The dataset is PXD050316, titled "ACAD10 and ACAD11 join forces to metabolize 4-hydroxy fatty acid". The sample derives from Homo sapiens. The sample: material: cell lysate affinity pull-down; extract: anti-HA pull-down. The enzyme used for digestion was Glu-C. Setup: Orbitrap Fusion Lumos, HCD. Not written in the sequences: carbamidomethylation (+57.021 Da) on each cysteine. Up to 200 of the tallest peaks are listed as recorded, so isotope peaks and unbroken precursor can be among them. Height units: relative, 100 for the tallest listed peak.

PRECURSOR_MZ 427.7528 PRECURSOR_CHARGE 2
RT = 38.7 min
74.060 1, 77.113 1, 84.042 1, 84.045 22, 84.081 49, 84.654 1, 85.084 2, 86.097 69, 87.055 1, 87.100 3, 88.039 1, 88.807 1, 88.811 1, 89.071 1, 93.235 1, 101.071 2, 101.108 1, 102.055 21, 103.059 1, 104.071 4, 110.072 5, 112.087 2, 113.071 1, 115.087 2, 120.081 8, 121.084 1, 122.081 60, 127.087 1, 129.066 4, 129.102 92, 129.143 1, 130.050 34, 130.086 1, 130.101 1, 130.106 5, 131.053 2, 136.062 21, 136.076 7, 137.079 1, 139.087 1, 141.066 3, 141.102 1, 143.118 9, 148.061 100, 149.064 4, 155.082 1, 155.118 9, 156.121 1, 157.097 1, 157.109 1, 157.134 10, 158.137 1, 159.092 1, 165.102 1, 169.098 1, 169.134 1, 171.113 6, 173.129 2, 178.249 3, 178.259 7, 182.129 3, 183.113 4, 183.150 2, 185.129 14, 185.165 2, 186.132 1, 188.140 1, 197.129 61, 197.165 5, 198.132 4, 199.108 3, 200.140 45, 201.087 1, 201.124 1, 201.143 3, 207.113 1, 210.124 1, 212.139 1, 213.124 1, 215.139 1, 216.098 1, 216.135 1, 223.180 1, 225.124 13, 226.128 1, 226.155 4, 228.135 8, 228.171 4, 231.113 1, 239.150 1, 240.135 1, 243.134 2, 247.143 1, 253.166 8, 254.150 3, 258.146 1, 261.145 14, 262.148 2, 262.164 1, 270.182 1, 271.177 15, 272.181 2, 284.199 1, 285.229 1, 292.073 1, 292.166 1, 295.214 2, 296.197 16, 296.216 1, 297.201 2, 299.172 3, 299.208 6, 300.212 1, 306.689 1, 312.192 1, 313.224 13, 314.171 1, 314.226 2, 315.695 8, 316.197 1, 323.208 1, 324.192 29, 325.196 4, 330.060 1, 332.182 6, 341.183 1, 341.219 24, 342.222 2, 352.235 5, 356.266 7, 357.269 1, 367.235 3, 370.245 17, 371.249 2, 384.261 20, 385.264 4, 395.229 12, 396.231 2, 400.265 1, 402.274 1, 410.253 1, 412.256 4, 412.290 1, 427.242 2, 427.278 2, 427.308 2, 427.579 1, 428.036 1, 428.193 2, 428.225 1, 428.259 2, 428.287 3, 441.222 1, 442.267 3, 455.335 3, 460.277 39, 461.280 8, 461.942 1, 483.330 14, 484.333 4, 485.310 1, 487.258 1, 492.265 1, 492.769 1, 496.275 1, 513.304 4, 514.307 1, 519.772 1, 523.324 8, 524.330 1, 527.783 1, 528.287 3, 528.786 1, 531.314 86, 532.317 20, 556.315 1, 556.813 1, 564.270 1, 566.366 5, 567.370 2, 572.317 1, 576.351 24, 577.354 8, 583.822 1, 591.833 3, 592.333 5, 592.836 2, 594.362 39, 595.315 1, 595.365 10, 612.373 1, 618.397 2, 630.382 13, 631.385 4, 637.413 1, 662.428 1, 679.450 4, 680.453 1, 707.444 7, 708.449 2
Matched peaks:
m/z 148.061: y1 +E
m/z 261.145: y2 +L
m/z 332.182: y3 +A
m/z 460.277: y4 +K
m/z 531.314: y5 +A
m/z 630.382: y6 +V
m/z 315.695: y6^2
m/z 225.124: b2 +[Gln->pyro-Glu]-QL
m/z 324.192: b3 +V
m/z 395.229: b4 +A
m/z 523.324: b5 +K
m/z 262.164: b5^2
m/z 594.362: b6 +A
m/z 707.444: b7 +L
m/z 130.050: y1-18
m/z 243.134: y2-18
m/z 314.171: y3-18
m/z 442.267: y4-18
m/z 513.304: y5-18
m/z 612.373: y6-18
m/z 306.689: y6-18^2
m/z 207.113: b2-18
m/z 576.351: b6-18
m/z 84.045: a1
m/z 197.129: a2
m/z 296.197: a3
m/z 367.235: a4
m/z 566.366: a6
m/z 679.450: a7
m/z 143.118: int(VA-28)
m/z 157.134: int(AL-28)
m/z 171.113: int(VA)
m/z 185.129: int(AL)
m/z 200.140: int(AK)
m/z 271.177: int(AKA)
m/z 284.199: int(LVA)
m/z 299.208: int(VAK)
m/z 313.224: int(KAL)
m/z 370.245: int(VAKA)
m/z 384.261: int(AKAL)
m/z 412.290: int(LVAK)
m/z 84.081: immonium K-17
m/z 86.097: immonium L/I
m/z 101.071: immonium Q
m/z 101.108: immonium K
m/z 102.055: immonium E
m/z 85.084: immonium K-17 isotope
m/z 87.100: immonium L/I isotope
m/z 103.059: immonium E isotope
m/z 149.064: y1 isotope
m/z 158.137: int(AL-28) isotope
m/z 186.132: int(AL) isotope
m/z 198.132: a2 isotope
m/z 201.143: int(AK) isotope
m/z 226.128: b2 isotope
m/z 262.148: y2 isotope
m/z 272.181: int(AKA) isotope
m/z 297.201: a3 isotope
m/z 300.212: int(VAK) isotope
m/z 314.226: int(KAL) isotope
m/z 316.197: y6^2 isotope
m/z 325.196: b3 isotope
m/z 371.249: int(VAKA) isotope
m/z 385.264: int(AKAL) isotope
m/z 396.231: b4 isotope
m/z 461.280: y4 isotope
m/z 514.307: y5-18 isotope
m/z 524.330: b5 isotope
m/z 532.317: y5 isotope
m/z 567.370: a6 isotope
m/z 577.354: b6-18 isotope
m/z 595.365: b6 isotope
m/z 631.385: y6 isotope
m/z 680.453: a7 isotope
m/z 708.449: b7 isotope
Peptide: [Gln->pyro-Glu]-QLVAKALE
Probability: 99%
Modified residues: cyclisation to pyroglutamate on the N-terminus
Molecular formula: C39H67N9O12
Calculated monoisotopic mass: 853.4909 Da
Matched intensity: 68%
Cleavages seen: 6 of 7
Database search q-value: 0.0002
Protein match: Dehydrogenase/reductase SDR family member 2, mitochondrial (DHRS2, Q13268)
Species: Homo sapiens